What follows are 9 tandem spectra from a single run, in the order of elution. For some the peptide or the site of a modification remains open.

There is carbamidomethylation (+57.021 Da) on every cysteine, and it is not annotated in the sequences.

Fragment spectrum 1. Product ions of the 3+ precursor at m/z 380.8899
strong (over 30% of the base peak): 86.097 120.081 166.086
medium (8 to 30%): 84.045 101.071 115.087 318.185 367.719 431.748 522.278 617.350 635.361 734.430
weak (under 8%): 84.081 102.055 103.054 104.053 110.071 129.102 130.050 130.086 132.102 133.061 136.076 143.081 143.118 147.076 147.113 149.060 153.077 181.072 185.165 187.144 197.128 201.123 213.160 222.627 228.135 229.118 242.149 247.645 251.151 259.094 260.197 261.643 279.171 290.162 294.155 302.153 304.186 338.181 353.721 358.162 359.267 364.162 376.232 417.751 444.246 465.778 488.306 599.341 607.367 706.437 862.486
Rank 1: LRDHLVQLF, probability 0.95
PTMs: none
Formula: C53H85N15O13
Theoretical neutral mass: 1139.6451 Da
Protein: Hypoxia up-regulated protein 1 (NEMVEDRAFT_v1g172038, A7SM46)
Protein positions: 277-285
Protein's organism: Nematostella vectensis
Termini: one end was not made by the enzyme
Ions assigned:
  84.045 immonium Q-NH3
  86.097 immonium L/I
  101.071 immonium Q
  110.071 immonium H
  120.081 immonium F
  166.086 y1
  185.165 int LV-CO
  213.160 int LV
  228.135 int VQ
  242.149 int QL
  251.151 int HL
  261.643 b4²⁺
  279.171 y2
  318.185 b5²⁺
  367.719 b6²⁺
  431.748 b7²⁺
  522.278 b4
  607.367 a5
  617.350 b5-H2O
  635.361 b5
  706.437 a6
  734.430 b6
  862.486 b7

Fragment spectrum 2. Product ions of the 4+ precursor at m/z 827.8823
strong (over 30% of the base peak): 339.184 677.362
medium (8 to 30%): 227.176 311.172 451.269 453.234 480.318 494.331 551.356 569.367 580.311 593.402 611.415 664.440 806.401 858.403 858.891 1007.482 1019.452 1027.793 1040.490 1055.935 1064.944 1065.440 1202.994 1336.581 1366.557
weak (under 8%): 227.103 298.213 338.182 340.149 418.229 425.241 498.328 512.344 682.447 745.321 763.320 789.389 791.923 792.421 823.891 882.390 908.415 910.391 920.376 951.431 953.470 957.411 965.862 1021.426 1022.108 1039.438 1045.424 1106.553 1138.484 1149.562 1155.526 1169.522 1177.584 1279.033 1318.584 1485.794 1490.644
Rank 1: LLPNVSKDCEDSSFPKGDYDSFEPELYR picked at isotope +1, probability 0.80 / LLPN[+0.9840]VSKDCEDSSFPKGDYDSFEPELYR, probability 0.10
A deamidated peptide is hard to tell from a heavier isotope of the unmodified one.
Protein: Gelsolin-like domain-containing protein (NEMVEDRAFT_v1g158484, A7RGV0)
Protein positions: 255-282
Protein's organism: Nematostella vectensis
Ions assigned, assuming the first:
  227.103 int EP
  227.176 b2
  311.172 int PNV
  338.182 y2
  339.184 y5²⁺
  425.241 b8-H2O²⁺
  451.269 y3
  580.311 y4
  677.362 y5
  789.389 y6-NH3
  806.401 y6
  858.403 y14²⁺
  953.470 y7
  957.411 y24³⁺
  1027.793 y26³⁺
  1040.490 y8
  1138.484 y9-NH3
  1155.526 y9
  1169.522 b21-NH3²⁺
  1318.584 y10
  1490.644 y12

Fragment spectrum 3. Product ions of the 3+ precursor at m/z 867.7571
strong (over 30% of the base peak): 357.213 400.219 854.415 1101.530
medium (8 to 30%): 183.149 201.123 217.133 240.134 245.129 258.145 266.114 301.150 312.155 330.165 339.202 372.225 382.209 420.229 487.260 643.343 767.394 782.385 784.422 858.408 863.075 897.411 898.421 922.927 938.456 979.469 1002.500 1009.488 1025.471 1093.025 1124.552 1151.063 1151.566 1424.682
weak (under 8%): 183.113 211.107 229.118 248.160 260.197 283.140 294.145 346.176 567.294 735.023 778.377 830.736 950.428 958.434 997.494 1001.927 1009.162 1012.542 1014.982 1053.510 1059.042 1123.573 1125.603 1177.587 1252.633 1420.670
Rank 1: [+43.0058]-EKVPFIEYQGDKVQDTNFCIK, probability 0.85
PTMs: carbamylation on the N-terminus
Formula: C116H177N29O37S
Theoretical neutral mass: 2600.2581 Da
Protein: Failed axon connections homolog (NEMVEDRAFT_v1g98829, A7RZI7)
Protein positions: 46-66
Protein's organism: Nematostella vectensis
Ions assigned:
  217.133 int PF-CO
  240.134 b4-H2O²⁺
  245.129 int PF
  260.197 y2
  283.140 b2-H2O
  301.150 b2
  372.225 a3
  382.209 b3-H2O
  400.219 b3
  420.229 y3
  567.294 y4
  778.377 int PFIEYQ
  782.385 y6
  858.408 y14²⁺
  897.411 y7
  922.927 y15²⁺
  979.469 y16²⁺
  1025.471 y8
  1093.025 y18-NH3²⁺
  1101.530 y18²⁺
  1151.063 y19²⁺
  1151.566 y19²⁺ 13C
  1177.587 b9
  1252.633 y10
  1424.682 y12

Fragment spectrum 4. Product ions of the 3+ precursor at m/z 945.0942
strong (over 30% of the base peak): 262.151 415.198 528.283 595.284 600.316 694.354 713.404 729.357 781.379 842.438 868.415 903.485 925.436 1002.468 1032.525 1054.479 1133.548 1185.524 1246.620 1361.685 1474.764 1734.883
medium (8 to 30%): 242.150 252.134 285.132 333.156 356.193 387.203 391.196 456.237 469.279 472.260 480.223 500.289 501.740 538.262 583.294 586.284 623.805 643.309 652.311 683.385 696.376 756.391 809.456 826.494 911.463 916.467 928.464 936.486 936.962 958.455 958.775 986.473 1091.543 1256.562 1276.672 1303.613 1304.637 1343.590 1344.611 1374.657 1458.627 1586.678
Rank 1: HFTTLEICMLGADSAMEGSSVGFESR picked at isotope +1, probability 0.99
PTMs: only the fixed ones
Formula: C119H186N32O42S3
Theoretical neutral mass: 2831.2565 Da
Protein: Uncharacterized protein (NEMVEDRAFT_v1g243450, A7S7W7)
Protein positions: 312-337
Protein's organism: Nematostella vectensis
Ions assigned:
  242.150 int LGA
  262.151 y2
  285.132 b2
  391.196 y3
  501.740 b8²⁺
  538.262 y4
  595.284 y5
  600.316 b5
  623.805 b10²⁺
  643.309 b11-H2O²⁺
  652.311 b11²⁺
  694.354 y6
  729.357 b6
  781.379 y7
  842.438 b7
  868.415 y8
  925.436 y9
  1002.468 b8
  1054.479 y10
  1185.524 y11
  1256.562 y12
  1303.613 b11
  1343.590 y13
  1374.657 b12
  1458.627 y14
  1586.678 y16

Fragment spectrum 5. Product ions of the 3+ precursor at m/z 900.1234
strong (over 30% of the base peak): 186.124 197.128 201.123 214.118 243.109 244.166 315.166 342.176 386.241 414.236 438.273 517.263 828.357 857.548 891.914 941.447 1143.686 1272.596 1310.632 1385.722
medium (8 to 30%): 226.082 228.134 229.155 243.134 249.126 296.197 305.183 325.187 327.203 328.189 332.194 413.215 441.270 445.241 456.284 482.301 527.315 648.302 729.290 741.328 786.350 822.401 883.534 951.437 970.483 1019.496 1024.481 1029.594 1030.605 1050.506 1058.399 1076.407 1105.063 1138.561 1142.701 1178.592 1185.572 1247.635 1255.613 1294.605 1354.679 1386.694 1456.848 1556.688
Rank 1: NQVFPGVAHLVEEVQVEGTFPDGTK picked at isotope +1, probability 0.90
PTMs: none
Formula: C121H185N31O39
Theoretical neutral mass: 2696.3446 Da
Protein: Urease (NEMVEDRAFT_v1g98292, A7RYZ6)
Protein positions: 67-91
Protein's organism: Nematostella vectensis
Ions assigned:
  226.082 b2-NH3
  243.109 b2
  305.183 y3
  342.176 b3
  517.263 y5
  822.401 y8
  951.437 y9
  1019.496 y19-NH3²⁺
  1050.506 y10
  1105.063 y21²⁺
  1178.592 y22²⁺

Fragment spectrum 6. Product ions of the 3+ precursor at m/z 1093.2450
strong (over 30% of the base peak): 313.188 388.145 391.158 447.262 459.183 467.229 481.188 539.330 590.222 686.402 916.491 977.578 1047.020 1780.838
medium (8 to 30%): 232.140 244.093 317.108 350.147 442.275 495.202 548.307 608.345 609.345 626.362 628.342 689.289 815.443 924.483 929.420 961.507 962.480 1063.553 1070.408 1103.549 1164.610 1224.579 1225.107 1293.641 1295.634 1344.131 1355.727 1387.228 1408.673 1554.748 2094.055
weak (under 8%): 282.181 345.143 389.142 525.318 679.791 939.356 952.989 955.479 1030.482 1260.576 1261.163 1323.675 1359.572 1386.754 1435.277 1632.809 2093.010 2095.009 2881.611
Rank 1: QDFLPLIDGLKEYSGMLSQYPEILQIHK picked at isotope +2, probability 0.75
Ions assigned:
  244.093 b2
  391.158 b3
  525.318 y4
  924.483 b8-H2O
  977.578 y8
  1225.107 y21²⁺
  1355.727 y11
  1386.754 y24²⁺

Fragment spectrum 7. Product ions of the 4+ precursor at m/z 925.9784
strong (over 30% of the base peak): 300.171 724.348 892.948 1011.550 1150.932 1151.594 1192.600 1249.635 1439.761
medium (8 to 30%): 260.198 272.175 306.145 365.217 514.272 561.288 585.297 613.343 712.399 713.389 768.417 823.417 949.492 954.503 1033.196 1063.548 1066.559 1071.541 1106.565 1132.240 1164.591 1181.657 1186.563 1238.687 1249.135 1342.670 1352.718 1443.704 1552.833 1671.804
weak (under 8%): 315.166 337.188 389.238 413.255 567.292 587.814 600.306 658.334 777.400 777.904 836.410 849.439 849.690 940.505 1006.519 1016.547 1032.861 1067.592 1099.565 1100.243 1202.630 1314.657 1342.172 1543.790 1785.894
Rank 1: TFGPTVGDKLWLGDSNLLIEVEKDFTVYGDELK picked at isotope +2, probability 0.98
PTMs: none
Formula: C170H260N38O54
Theoretical neutral mass: 3697.8767 Da
Protein: Urease (NEMVEDRAFT_v1g98292, A7RYZ6)
Protein positions: 286-318
Protein's organism: Nematostella vectensis
Ions assigned:
  260.198 y2
  306.145 b3
  315.166 int SNL
  389.238 y3
  413.255 int LWL
  561.288 y5
  585.297 b6-H2O
  724.348 y6
  823.417 y7
  836.410 y14²⁺
  892.948 y15²⁺
  940.505 y16-H2O²⁺
  949.492 y16²⁺
  1016.547 b10
  1032.861 y27³⁺
  1033.196 y27³⁺ 13C
  1071.541 y9
  1099.565 y29³⁺
  1106.565 y19²⁺
  1150.932 y31³⁺
  1186.563 y10
  1192.600 y21²⁺
  1202.630 b11
  1249.135 y22²⁺
  1249.635 y22²⁺ 13C
  1314.657 y11
  1342.172 y23²⁺
  1342.670 y23²⁺ 13C
  1443.704 y12
  1671.804 y14

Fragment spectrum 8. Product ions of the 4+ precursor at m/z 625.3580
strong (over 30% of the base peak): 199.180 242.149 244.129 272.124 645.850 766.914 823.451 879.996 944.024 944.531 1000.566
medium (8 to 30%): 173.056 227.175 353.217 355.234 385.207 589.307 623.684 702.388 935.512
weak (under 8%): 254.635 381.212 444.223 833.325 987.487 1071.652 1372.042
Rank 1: DGVLLLQLLEIISGERLPHPER picked at isotope +1, probability 0.99
PTMs: none
Formula: C112H189N31O33
Theoretical neutral mass: 2496.4064 Da
Protein: Alpha actinin (NEMVEDRAFT_v1g206855, A7S4X0)
Protein positions: 57-78
Protein's organism: Nematostella vectensis
Ions assigned:
  173.056 b2
  199.180 int LL-CO
  227.175 int LL
  242.149 int LQ
  244.129 a3
  272.124 b3
  355.234 int LLQ
  385.207 b4
  589.307 y10²⁺
  645.850 y11²⁺
  702.388 y12²⁺
  766.914 y13²⁺
  823.451 y14²⁺
  879.996 y15²⁺
  935.512 y16-NH3²⁺
  944.024 y16²⁺
  944.531 y16²⁺ 13C
  1000.566 y17²⁺

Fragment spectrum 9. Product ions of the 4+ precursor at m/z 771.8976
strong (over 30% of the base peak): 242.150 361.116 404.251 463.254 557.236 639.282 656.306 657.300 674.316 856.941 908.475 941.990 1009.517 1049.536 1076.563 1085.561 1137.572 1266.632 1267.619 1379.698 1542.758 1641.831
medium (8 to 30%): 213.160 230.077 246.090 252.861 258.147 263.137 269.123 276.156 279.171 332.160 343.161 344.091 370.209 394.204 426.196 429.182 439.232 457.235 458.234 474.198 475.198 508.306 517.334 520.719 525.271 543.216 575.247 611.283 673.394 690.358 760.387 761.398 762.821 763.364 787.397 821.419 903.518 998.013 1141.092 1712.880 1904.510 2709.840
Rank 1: MNDLTVIQASQGLAVYLEQTFEDIKEK picked at isotope +1, probability 0.99
PTMs: none
Formula: C136H219N33O46S
Theoretical neutral mass: 3082.5533 Da
Protein: Phosphoglucomutase-2 (NEMVEDRAFT_v1g163252, A7RVP4)
Protein positions: 75-101
Protein's organism: Nematostella vectensis
Ions assigned:
  213.160 int VI
  230.077 int ND
  242.150 int IQ
  246.090 b2
  258.147 y2-H2O
  263.137 int VY
  276.156 y2
  343.161 int NDL
  344.091 b3-NH3
  361.116 b3
  370.209 int QGLA
  404.251 y3
  474.198 b4
  517.334 y4
  557.236 b5-H2O
  575.247 b5
  656.306 b6-H2O
  674.316 b6
  690.358 y11²⁺
  761.398 y6
  763.364 y12-NH3²⁺
  787.397 b7
  821.419 y13²⁺
  856.941 y14²⁺
  908.475 y7
  941.990 y16²⁺
  1009.517 y8
  1049.536 y18²⁺
  1137.572 y9
  1266.632 y10
  1379.698 y11
  1542.758 y12
  1641.831 y13
  1712.880 y14

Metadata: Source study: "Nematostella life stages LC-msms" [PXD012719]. The analysed material came from Nematostella vectensis. The study compares proteomes, especially toxin abundances, across life stages of the sea anemone Nematostella vectensis. Unfertilized eggs (4 replicates) were re-run separately from other stages to avoid carry-over of abundant adult toxins, and one adult female sample was re-run for comparability with the earlier dataset. Proteolysis was carried out with trypsin. Fragmentation by HCD; spectra measured on Q Exactive.